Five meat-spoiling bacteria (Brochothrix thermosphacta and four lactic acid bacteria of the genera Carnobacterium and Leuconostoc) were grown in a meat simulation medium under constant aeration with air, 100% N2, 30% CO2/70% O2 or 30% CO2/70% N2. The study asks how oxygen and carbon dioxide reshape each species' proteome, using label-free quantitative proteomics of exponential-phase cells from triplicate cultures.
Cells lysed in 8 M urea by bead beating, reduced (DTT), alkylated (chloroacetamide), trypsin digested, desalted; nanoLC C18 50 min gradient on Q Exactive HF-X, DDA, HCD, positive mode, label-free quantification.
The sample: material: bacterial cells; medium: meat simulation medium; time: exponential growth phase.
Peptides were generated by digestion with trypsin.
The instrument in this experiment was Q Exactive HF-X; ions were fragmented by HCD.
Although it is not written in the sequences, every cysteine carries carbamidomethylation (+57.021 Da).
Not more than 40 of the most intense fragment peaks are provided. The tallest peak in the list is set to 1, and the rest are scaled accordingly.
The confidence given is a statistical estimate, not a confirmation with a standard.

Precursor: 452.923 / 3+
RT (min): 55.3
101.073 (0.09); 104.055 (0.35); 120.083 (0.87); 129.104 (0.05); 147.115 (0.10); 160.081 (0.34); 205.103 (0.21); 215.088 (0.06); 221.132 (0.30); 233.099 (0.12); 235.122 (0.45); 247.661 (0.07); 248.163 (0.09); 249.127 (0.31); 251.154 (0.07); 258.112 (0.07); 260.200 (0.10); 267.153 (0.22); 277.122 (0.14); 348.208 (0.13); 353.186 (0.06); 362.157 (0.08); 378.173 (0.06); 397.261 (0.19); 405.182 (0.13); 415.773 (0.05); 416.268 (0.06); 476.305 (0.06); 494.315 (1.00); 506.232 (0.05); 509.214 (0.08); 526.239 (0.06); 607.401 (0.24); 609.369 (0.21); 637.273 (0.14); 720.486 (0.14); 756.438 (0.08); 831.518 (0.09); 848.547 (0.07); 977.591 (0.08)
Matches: {"MTFEQILPHLK": "confident"}
Modified residues: none | Chemical formula: C63H101N15O16S | Monoisotopic mass: 1355.7271 Da | Matched intensity: 84% | Bonds covered: 9 of 10 | Protein: DUF2829 domain-containing protein (CKN69_03220, A0A2R7ZQX8) | Protein positions: 1-11 | Species: Carnobacterium divergens | Observed mass: 1355.747 Da | Residues whose order the peaks leave open: M1-T2
Explained peaks: imm Q = 101.07, imm M = 104.06, imm F = 120.08, y1-H2O = 129.10, y1 = 147.12, a2 = 205.10, b2-H2O = 215.09, int(TF-CO) = 221.13, b2 = 233.10, int(PH) = 235.12, y4++ = 247.66, int(TF) = 249.13, int(HL) = 251.15, int(EQ) = 258.11, y2 = 260.20, int(FE) = 277.12, int(LPH) = 348.21, b3-H2O = 362.16, int(TFE) = 378.17, y3 = 397.26, int(FEQ) = 405.18, y7-NH3++ = 416.27, y4-H2O = 476.31, y4 = 494.32, int(TFEQ) = 506.23, b4 = 509.21, y5 = 607.40, b5 = 637.27, y6 = 720.49, y7-NH3 = 831.52, y7 = 848.55, y8 = 977.59